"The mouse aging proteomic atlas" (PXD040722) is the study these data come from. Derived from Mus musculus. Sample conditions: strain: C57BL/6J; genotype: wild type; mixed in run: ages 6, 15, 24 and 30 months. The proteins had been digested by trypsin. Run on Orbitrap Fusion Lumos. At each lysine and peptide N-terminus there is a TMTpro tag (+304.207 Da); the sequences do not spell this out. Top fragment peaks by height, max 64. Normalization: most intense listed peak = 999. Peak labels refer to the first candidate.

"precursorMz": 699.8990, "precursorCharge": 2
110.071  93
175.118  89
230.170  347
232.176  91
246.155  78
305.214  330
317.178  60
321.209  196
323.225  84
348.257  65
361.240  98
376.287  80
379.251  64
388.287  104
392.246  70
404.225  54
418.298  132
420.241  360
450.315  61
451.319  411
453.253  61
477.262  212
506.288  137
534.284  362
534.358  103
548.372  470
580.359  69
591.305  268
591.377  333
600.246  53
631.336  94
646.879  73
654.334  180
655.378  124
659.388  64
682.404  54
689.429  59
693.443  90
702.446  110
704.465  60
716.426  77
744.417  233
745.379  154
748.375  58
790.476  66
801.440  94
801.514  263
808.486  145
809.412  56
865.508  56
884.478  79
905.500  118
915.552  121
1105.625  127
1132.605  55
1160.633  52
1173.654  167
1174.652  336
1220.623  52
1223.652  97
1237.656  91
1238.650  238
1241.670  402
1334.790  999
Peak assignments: 451.319 -> y1 +K, 655.378 -> y3 +GM[Oxidation], 865.508 -> y5 +PL, 420.241 -> b1 +D, 534.284 -> b2 +N, 631.336 -> b3 +P, 744.417 -> b4 +L, 801.440 -> b5 +G, 534.358 -> y2-CH4SO, 591.377 -> y3-CH4SO, 704.465 -> y4-CH4SO, 801.514 -> y5-CH4SO, 915.552 -> y6-CH4SO, 884.478 -> b6-CH4SO, 392.246 -> a1, 506.288 -> a2, 716.426 -> a4, 305.214 -> intact tag
Likeliest peptide: DNPLGM[Oxidation]K
Match confidence: 99%
Calculated monoisotopic mass: 1397.7834 Da; Precursor mass error: +0.0 ppm; Explained intensity: 33%; Bond coverage: 6 of 6; Protein match: Ubiquitin carboxyl-terminal hydrolase 4 (Usp4, P35123); Observed mass: 1397.783 Da; Residues the ladder does not order: none